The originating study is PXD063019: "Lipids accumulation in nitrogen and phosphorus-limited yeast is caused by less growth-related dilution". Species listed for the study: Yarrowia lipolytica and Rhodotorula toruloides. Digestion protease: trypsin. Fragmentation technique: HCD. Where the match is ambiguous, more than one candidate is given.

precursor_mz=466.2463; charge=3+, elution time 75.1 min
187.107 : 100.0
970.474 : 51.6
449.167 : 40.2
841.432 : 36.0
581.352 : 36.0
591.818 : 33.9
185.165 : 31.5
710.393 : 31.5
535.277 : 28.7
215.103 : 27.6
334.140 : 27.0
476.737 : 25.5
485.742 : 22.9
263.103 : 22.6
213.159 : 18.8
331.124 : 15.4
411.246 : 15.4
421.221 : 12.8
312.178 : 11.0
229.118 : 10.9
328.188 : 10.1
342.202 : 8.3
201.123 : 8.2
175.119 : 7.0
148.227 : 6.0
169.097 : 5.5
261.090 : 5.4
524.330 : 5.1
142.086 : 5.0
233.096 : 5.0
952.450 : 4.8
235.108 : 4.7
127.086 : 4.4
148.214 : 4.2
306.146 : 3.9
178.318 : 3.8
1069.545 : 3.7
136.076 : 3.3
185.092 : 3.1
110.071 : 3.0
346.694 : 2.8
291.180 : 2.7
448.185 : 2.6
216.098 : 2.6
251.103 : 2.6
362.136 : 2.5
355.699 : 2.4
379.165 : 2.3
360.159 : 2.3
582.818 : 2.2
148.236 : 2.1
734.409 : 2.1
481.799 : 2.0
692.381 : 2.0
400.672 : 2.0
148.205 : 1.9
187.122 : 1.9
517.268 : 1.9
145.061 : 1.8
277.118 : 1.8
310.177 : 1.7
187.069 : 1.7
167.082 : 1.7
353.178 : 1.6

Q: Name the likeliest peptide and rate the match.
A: DVLVEMEGLVHR, probability 0.99

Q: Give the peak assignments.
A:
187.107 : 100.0 a2
970.474 : 51.6 y8
449.167 : 40.2 n/a
841.432 : 36.0 y7
581.352 : 36.0 y5
591.818 : 33.9 y10(2+)
185.165 : 31.5 VL-CO internal
710.393 : 31.5 y6
535.277 : 28.7 y9(2+)
215.103 : 27.6 b2
334.140 : 27.0 n/a
476.737 : 25.5 y8-H2O(2+)
485.742 : 22.9 y8(2+)
263.103 : 22.6 n/a
213.159 : 18.8 VL internal
331.124 : 15.4 n/a
411.246 : 15.4 y3
421.221 : 12.8 y7(2+)
312.178 : 11.0 y2
229.118 : 10.9 VE internal
328.188 : 10.1 b3
342.202 : 8.3 LVE internal
201.123 : 8.2 VE-CO internal
175.119 : 7.0 y1
148.227 : 6.0 n/a
169.097 : 5.5 n/a
261.090 : 5.4 EM internal
524.330 : 5.1 y4
142.086 : 5.0 n/a
233.096 : 5.0 EM-CO internal
952.450 : 4.8 n/a
235.108 : 4.7 n/a
127.086 : 4.4 n/a
148.214 : 4.2 n/a
306.146 : 3.9 n/a
178.318 : 3.8 n/a
1069.545 : 3.7 y9
136.076 : 3.3 n/a
185.092 : 3.1 n/a
110.071 : 3.0 H immonium
346.694 : 2.8 y6-H2O(2+)
291.180 : 2.7 y5(2+)
448.185 : 2.6 n/a
216.098 : 2.6 n/a
251.103 : 2.6 n/a
362.136 : 2.5 n/a
355.699 : 2.4 y6(2+)
379.165 : 2.3 n/a
360.159 : 2.3 VEM internal
582.818 : 2.2 y10-H2O(2+)
148.236 : 2.1 n/a
734.409 : 2.1 n/a
481.799 : 2.0 n/a
692.381 : 2.0 y6-H2O
400.672 : 2.0 n/a
148.205 : 1.9 n/a
187.122 : 1.9 n/a
517.268 : 1.9 n/a
145.061 : 1.8 n/a
277.118 : 1.8 n/a
310.177 : 1.7 b3-H2O
187.069 : 1.7 EG internal
167.082 : 1.7 n/a
353.178 : 1.6 n/a

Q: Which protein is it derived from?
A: BY PROTMAP: gi|472586809|gb|EMS24328.1| 26S proteasome non-atpase regulatory subunit 9 [Rhodosporidium toruloides NP11] gi|647398222|emb|CDR41918.1| RHTO0S06e07800g1_1 [Rhodosporidium toruloides] (FGENESH: predicted gene_3.492, A0A0K3CCA0, Rhodotorula toruloides), residues 100 to 111; it is shared, with other genes numbering 1.

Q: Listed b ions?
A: b2 and b3.